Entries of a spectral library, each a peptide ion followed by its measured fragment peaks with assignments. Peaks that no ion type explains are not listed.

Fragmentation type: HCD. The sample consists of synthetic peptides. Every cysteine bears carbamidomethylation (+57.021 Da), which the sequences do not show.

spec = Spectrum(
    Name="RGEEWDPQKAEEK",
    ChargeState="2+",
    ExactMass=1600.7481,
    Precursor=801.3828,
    peaks={129.102: (3, "y1-H2O"), 258.144: (3, "y2-H2O"), 276.155: (8, "y2"), 387.188: (4, "y3-H2O"), 405.198: (7, "y3"), 472.213: (2, "b4"), 476.234: (11, "y4"), 590.279: (3, "b10-H2O++"), 604.332: (5, "y5"), 658.296: (5, "b5"), 663.806: (15, "b11++"), 683.335: (3, "int PQKAEE"), 714.326: (3, "y12-H2O++"), 728.330: (24, "b12++"), 756.295: (3, "b6-NH3"), 773.320: (100, "b6"), 792.377: (47, "precursor-H2O++"), 811.430: (2, "y7-H2O"), 829.440: (77, "y7"), 970.438: (2, "a8"), 998.427: (12, "b8"), 1126.524: (12, "b9"), 1130.547: (5, "y9"), 1197.562: (5, "b10"), 1259.587: (2, "y10"), 1326.610: (9, "b11")}
)
How sure: almost certain